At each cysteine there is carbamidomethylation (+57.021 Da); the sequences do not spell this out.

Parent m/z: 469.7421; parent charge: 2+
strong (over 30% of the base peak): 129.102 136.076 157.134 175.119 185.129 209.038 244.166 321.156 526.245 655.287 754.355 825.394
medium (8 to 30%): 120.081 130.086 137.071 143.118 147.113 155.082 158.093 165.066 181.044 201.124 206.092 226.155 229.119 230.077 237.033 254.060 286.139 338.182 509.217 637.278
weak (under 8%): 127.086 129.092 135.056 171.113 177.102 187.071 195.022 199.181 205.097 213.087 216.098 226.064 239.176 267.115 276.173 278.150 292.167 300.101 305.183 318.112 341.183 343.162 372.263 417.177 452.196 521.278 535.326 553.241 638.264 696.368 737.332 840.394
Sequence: LAVEGMYR (confidence 99%)
Precursor error: +0.5 ppm
Bonds covered: 6 of 7
Source protein: Hemin-binding protein B (hbpB, Q73L11)
Location: 82-89
Precursor neutral mass: 937.470 Da
Peak identities: Y immonium 136.08 | int. AV-CO 143.12 | a2 157.13 | y1-NH3 158.09 | int. AV 171.11 | y1 175.12 | b2 185.13 | int. EG 187.07 | int. VE-CO 201.12 | int. VE 229.12 | int. VEG 286.14 | int. EGM-H2O 300.10 | int. EGM 318.11 | y2-NH3 321.16 | y2 338.18 | y3-NH3 452.20 | y4-NH3 509.22 | y4 526.25 | y5-H2O 637.28 | y5-NH3 638.26 | y5 655.29 | y6-NH3 737.33 | y6 754.36 | y7 825.39

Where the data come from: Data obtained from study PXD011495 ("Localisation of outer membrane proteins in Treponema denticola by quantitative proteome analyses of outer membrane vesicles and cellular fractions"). The biological material was derived from Treponema denticola ATCC 35405. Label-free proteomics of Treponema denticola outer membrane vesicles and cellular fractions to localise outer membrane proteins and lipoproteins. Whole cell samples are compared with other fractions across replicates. Sample conditions: strain: ATCC 35405. The peptides come from proteins digested with trypsin. Recorded with HCD fragmentation (instrument: Q Exactive).